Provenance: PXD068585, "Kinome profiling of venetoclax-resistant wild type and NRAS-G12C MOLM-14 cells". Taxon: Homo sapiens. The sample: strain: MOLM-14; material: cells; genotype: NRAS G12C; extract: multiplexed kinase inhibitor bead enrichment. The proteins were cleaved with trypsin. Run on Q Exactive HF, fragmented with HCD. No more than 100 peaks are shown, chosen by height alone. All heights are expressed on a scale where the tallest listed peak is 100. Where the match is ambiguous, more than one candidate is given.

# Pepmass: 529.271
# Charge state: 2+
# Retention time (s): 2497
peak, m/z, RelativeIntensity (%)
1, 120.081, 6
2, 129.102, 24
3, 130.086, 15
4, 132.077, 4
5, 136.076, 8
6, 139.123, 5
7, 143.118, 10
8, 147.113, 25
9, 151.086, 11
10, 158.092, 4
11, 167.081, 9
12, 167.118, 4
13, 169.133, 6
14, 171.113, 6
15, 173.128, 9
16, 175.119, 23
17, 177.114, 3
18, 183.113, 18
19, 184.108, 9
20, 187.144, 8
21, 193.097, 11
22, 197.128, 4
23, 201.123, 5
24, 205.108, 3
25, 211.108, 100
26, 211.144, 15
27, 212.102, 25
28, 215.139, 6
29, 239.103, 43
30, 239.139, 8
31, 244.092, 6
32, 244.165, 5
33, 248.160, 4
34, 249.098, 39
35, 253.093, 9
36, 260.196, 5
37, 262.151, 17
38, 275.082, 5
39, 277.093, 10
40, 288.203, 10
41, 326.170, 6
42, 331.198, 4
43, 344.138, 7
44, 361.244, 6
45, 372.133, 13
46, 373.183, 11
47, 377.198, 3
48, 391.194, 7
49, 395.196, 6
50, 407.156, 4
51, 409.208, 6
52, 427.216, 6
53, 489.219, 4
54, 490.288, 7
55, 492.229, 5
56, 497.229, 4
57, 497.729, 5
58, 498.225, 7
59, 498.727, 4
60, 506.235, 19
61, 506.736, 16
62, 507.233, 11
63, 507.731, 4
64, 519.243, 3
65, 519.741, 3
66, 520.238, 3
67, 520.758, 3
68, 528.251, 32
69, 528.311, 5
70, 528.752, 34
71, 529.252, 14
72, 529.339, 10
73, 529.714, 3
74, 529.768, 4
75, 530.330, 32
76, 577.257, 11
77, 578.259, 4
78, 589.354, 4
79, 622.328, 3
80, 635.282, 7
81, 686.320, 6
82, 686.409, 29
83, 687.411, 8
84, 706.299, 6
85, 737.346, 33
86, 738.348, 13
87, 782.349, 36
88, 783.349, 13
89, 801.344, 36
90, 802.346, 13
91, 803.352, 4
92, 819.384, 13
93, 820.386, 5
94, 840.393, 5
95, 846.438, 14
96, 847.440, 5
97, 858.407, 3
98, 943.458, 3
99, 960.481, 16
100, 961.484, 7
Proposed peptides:
  PNC(+57.02)PVETLK | 0.99
PTMs: carbamidomethylation on C3
Molecular formula: C45H76N12O15S
Calculated monoisotopic mass: 1056.5274 Da
Matched intensity: 20%
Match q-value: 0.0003
Protein: Cyclin-dependent kinase 7 (CDK7, P50613)
Neutral mass: 1056.527 Da
Peak assignments: 129.102 y1-H2O, 130.086 y1-NH3, 147.113 y1, 184.108 a2, 212.102 b2, 260.196 y2, 344.138 a3, 361.244 y3, 372.133 b3, 490.288 y4, 520.758 p-NH3 2+, 589.354 y5, 686.409 y6, 687.411 y6 M+1, 846.438 y7, 847.440 y7 M+1, 943.458 y8-NH3, 960.481 y8, 961.484 y8 M+1